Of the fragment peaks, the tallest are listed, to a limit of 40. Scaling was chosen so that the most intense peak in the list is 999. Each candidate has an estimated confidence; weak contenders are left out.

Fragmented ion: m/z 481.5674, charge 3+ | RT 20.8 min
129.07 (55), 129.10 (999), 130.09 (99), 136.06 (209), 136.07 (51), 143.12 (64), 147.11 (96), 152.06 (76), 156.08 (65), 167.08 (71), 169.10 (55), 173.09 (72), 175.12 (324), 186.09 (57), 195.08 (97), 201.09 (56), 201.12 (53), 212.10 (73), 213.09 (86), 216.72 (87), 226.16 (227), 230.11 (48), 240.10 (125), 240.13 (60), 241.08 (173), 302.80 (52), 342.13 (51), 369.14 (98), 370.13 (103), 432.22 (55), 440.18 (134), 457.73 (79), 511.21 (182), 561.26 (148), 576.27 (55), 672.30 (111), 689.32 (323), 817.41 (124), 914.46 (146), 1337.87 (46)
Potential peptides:
1) QEEAAPKQEQER - 99%
Modifications: none
Formula: C58H95N19O24
Explained intensity: 52%
Order not shown by the fragments: Q1-A5, Q10-E11
What each peak is:
m/z 175.12: y1
m/z 432.22: y3
m/z 561.26: y4
m/z 689.32: y5
m/z 817.41: y6
m/z 914.46: y7
m/z 457.73: y7++
m/z 672.30: y5-NH3
m/z 240.10: b2-H2O
m/z 241.08: b2-NH3
m/z 369.14: b3-H2O
m/z 370.13: b3-NH3
m/z 440.18: b4-H2O
m/z 511.21: b5-H2O
m/z 230.11: a2
m/z 169.10: int(AP)
m/z 173.09: int(EA-CO)
m/z 201.09: int(EA)
m/z 226.16: int(PK)
m/z 240.13: int(AAP)

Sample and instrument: Trypsin shaving of the conidial surface of four Aspergillus species (A. fumigatus, A. fischeri, A. oerlinghausenensis, A. lentulus) in resting and swollen (4 h germinated) conidia. The aim is to find surface proteins unique to A. fumigatus. Three biological replicates per species. Sample conditions: material: conidial surface peptides (trypsin shaving); medium: potato dextrose agar. The peptides come from proteins digested with trypsin. Acquired on Q Exactive HF.